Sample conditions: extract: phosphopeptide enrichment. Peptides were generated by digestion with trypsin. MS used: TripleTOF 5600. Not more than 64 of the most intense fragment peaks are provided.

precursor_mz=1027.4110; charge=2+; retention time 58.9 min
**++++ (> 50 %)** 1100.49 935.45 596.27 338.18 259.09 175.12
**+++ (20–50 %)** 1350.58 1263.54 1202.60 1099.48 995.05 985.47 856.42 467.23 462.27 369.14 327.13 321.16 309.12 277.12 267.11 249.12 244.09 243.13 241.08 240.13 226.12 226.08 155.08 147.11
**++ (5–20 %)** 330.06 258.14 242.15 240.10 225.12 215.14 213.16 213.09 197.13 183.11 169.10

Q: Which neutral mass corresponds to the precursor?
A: It comes to 2052.807 Da, via (m/z − 1.00728) × 2.

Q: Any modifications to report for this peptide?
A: No reportable modification.

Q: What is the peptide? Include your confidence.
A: ENTEDDSYDEFLEEYR [0.99]

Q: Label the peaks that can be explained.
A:
| m/z | ion |
|---|---|
| 175.12 | y1 |
| 338.18 | y2 |
| 467.23 | y3 |
| 596.27 | y4 |
| 856.42 | y6 |
| 985.47 | y7 |
| 1100.49 | y8 |
| 1263.54 | y9 |
| 1350.58 | y10 |
| 244.09 | b2 |
| 321.16 | y2-17 |
| 226.08 | b2-18 |
| 327.13 | b3-18 |
| 215.14 | int LE-28 |
| 225.12 | int LE-18 |
| 241.08 | int EE-18 |
| 243.13 | int LE |
| 259.09 | int EE |
| 277.12 | int EF |